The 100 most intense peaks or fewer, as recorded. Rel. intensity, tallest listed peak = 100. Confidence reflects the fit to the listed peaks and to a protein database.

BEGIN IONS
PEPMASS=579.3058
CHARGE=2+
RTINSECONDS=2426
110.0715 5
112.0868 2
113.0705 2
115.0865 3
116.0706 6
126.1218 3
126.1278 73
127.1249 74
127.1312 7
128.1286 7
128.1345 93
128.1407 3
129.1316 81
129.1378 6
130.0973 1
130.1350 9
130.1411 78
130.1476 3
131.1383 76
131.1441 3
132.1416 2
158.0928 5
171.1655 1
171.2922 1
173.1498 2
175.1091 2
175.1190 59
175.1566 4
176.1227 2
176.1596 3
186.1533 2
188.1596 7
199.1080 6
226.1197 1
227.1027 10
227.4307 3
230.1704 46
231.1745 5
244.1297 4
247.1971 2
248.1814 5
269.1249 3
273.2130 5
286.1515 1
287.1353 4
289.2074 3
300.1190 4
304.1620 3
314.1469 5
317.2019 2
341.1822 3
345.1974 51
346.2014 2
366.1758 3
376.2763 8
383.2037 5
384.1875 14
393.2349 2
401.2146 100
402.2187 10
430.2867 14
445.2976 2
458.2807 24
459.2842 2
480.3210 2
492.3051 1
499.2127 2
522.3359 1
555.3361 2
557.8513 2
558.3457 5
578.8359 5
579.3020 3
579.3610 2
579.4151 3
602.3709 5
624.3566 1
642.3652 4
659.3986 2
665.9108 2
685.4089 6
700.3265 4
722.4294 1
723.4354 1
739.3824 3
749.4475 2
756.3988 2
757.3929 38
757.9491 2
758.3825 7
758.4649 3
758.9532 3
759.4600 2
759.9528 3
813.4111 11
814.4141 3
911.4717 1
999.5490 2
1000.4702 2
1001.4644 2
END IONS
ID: (tmt)-DLPSDPER [0.99]
Formula: C46[13C]4H81N12[15N]O18
Calculated monoisotopic mass: 1156.5927 Da
Error: +3.7 ppm
Cleavages seen: 7 of 7
Protein's organism: Homo sapiens
Precursor neutral mass: 1156.597 Da
Fragment ions:
- 112.0868: immonium R-NH3
- 126.1218: reporter
- 126.1278: reporter
- 127.1249: reporter
- 127.1312: reporter
- 128.1286: reporter
- 128.1345: reporter
- 128.1407: reporter
- 129.1316: reporter
- 129.1378: reporter
- 130.1350: reporter
- 130.1411: reporter
- 130.1476: reporter
- 131.1383: reporter
- 131.1441: reporter
- 132.1416: reporter isotope
- 158.0928: y_1-NH3
- 175.1190: y_1
- 176.1227: y_1 isotope
- 199.1080: internal PE-CO
- 227.1027: internal PE
- 230.1704: whole tag
- 231.1745: whole tag isotope
- 286.1515: y_2-H2O
- 287.1353: y_2-NH3
- 300.1190: internal PSD
- 304.1620: y_2
- 317.2019: a_1
- 345.1974: b_1
- 346.2014: b_1 isotope
- 383.2037: y_3-H2O
- 384.1875: y_3-NH3
- 401.2146: y_3
- 402.2187: y_3 isotope
- 430.2867: a_2
- 458.2807: b_2
- 459.2842: b_2 isotope
- 499.2127: y_4-NH3
- 555.3361: b_3
- 579.3020: prec++
- 624.3566: b_4-H2O
- 642.3652: b_4
- 700.3265: y_6
- 739.3824: b_5-H2O
- 757.3929: b_5
- 813.4111: y_7
- 814.4141: y_7 isotope

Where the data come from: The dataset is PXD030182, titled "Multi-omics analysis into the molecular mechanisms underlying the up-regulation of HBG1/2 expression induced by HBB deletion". The sample originates from Homo sapiens. The sample: strain: HUDEP2; material: cells; mixed conditions: wild type and HBB knockout. The peptides come from proteins digested with trypsin. Peptides were fragmented with HCD and the spectra were recorded on LTQ Orbitrap.